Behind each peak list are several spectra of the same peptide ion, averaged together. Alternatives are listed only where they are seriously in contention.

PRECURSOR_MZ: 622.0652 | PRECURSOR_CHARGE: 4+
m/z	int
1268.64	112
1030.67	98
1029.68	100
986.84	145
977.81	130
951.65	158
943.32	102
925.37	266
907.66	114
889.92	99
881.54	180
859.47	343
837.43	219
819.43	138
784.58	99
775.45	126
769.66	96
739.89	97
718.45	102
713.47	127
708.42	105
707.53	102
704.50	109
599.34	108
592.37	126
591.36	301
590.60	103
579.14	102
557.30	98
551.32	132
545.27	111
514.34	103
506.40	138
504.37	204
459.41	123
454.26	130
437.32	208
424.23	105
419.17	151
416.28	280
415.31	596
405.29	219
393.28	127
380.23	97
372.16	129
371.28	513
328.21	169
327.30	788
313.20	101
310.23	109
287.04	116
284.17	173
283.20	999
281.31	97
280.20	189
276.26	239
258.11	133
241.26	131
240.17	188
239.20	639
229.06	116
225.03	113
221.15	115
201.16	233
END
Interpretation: DLWVASSC(+57.02)SLLHSPIDLSVETR
Certainty: 99%
Mods: carbamidomethylation on C8 | Elemental formula: C108H173N29O36S | Intensity explained: 22% | Bonds covered: 10 of 21 | Protein's organism: Escherichia coli | Residues the ladder does not order: D1-W3, A5-S6, S7-S13, P14-I15, T21-R22
Ion assignments:
y2 276.26
y3 405.29
y4 504.37
y5 591.36
y6 704.50
y7 819.43
y9 1029.68
y16++ 907.66
y18++ 986.84
b3 415.31
b4 514.34
a2 201.16
y5 13C 592.37

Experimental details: The sample material stems from Escherichia coli. For these spectra the fragmentation method was HCD. Fragment masses are of low resolution, good to about 0.5 m/z.